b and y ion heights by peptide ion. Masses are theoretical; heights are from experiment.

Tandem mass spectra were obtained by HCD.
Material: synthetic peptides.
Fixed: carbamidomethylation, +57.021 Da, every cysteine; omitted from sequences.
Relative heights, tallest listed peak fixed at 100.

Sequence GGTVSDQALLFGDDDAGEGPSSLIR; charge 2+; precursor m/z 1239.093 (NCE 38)
175.1190	50	y1
216.0979	44	b3
288.2030	12	y2
315.1663	17	b4
401.2871	10	y3
488.3191	13	y4
517.2253	13	b6
575.3511	3	y5
645.2839	5	b7
672.4039	19	y6
716.3210	18	b8
729.4254	94	y7
829.4050	7	b9
858.4680	10	y8
915.4894	25	y9
942.4891	2	b10
986.5266	100	y10
1101.5535	50	y11
1216.5804	36	y12
1331.6074	12	y13
1388.6288	62	y14
1535.6973	60	y15
1648.7812	33	y16
1761.8654	12	y17
1832.9025	7	y18

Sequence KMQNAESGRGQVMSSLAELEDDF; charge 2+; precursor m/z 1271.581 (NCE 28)
166.0863	3	y1
260.1427	4	b2
388.2013	7	b3
396.1401	3	y3
525.1827	4	y4
573.2814	5	b5
638.2668	15	y5
702.3239	11	b6
752.8534	4	b14++
767.3094	10	y6
789.3560	4	b7
796.3694	6	b15++
838.3465	8	y7
852.9114	18	b16++
888.4300	38	b17++
951.4305	4	y8
952.9513	100	b18++
1002.4785	9	b9
1009.4933	61	b19++
1059.5000	3	b10
1074.0146	55	b20++
1131.5281	69	b21++
1187.5586	5	b11
1189.0415	86	b22++
1256.5352	4	y11
1286.6270	10	b12
1417.6675	8	b13

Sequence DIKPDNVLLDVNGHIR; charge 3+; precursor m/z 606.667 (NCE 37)
175.1190	42	y1
229.1183	19	b2
241.6453	4	y4++
288.2030	13	y2
348.2010	5	y6++
357.2133	6	b3
391.7058	6	b7++
425.2619	8	y3
482.2834	30	y4
569.2930	7	b5
596.3263	72	y5
683.3359	48	b6
695.3947	52	y6
782.4043	47	b7
810.4217	100	y7
895.4883	20	b8
923.5057	87	y8
1036.5898	36	y9
1123.5994	5	b10

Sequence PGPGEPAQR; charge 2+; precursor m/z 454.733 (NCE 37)
155.0815	46	b2
175.1190	19	y1
374.2146	6	y3
377.6957	26	y7++
471.2674	100	y4
600.3100	11	y5
657.3315	44	y6
754.3842	29	y7
811.4057	69	y8

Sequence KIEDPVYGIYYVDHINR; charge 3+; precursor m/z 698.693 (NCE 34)
175.1190	15	y1
242.1863	6	b2
270.1561	12	y4++
289.1619	16	y2
327.6695	9	y5++
371.2289	7	b3
377.2037	7	y6++
402.2459	17	y3
451.7346	7	b8++
458.7354	12	y7++
486.2558	29	b4
508.2766	2	b9++
539.3049	100	y4
583.3086	7	b5
596.8091	3	y9++
625.3198	4	y10++
654.3318	49	y5
682.3770	30	b6
706.8515	8	y11++
753.4002	48	y6
804.9121	10	y13++
845.4404	6	b7
902.4618	38	b8
903.4590	17	b15++
916.4636	54	y7
1015.5459	21	b9
1079.5269	51	y8
1178.6093	6	b10
1192.6110	8	y9
1249.6324	24	y10
1412.6957	10	y11

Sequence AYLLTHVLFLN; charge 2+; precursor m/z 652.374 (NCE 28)
133.0608	100	y1
235.1077	37	b2
246.1448	48	y2
348.1918	18	b3
393.2133	16	y3
399.7291	1	b7++
456.2711	5	b8++
461.2758	2	b4
506.2973	2	y4
529.8053	6	b9++
535.3239	1	y9++
562.3235	1	b5
586.3474	1	b10++
605.3657	1	y5
699.3824	10	b6
742.4246	3	y6
798.4509	33	b7
843.4723	9	y7
911.5349	58	b8
956.5564	12	y8
1058.6033	76	b9
1069.6405	14	y9
1171.6874	28	b10
1232.7037	1	y10

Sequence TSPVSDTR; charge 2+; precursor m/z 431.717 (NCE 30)
175.1190	30	y1
189.0870	10	b2
276.1666	62	y2
337.6770	100	y6++
478.2256	58	y4
577.2940	28	y5
674.3468	70	y6

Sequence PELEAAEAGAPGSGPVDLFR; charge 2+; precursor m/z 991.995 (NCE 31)
175.1190	7	y1
227.1026	43	b2
322.1874	4	y2
340.1867	33	b3
435.2714	24	y3
469.2293	35	b4
522.7773	1	y10++
540.2664	23	b5
550.2984	5	y4
611.3035	18	b6
740.3461	16	b7
746.4196	4	y6
803.4410	6	y7
811.3832	10	b8
868.4047	8	b9
890.4730	4	y8
939.4418	10	b10
947.4945	6	y9
1044.5472	100	y10
1115.5844	12	y11
1172.6058	43	y12
1243.6429	32	y13
1372.6855	20	y14
1443.7227	17	y15
1514.7598	12	y16
1643.8024	5	y17
1756.8865	2	y18